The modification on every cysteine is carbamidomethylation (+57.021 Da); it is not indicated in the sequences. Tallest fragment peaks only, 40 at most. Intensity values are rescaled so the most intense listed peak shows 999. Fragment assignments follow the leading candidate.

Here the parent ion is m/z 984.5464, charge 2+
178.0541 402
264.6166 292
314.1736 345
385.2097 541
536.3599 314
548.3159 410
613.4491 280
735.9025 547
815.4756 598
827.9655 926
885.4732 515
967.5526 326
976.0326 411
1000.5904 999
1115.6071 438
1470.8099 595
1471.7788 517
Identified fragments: 314.1736 -> b3 | 385.2097 -> b4 | 548.3159 -> y5 | 735.9025 -> y15^2+ | 815.4756 -> y8 | 827.9655 -> y17^2+ | 885.4732 -> y18^2+ | 976.0326 -> prec-NH3^2+ | 1000.5904 -> y10 | 1115.6071 -> y11 | 1470.8099 -> y15
Proposed peptide: VVDALGNAIDGKGPIGSKTR
Confidence: 0.90
Modified residues: none | Elemental formula: C84H146N26O28 | Precursor error: -0.9 ppm | Explained intensity: 75% | Neutral mass: 1967.078 Da | Order taken from the database: G6-I9, G11-K12, G13-I15, G16-R20

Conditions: The study's record names Homo sapiens and Mus musculus. Enzyme: trypsin. The instrument was Q Exactive.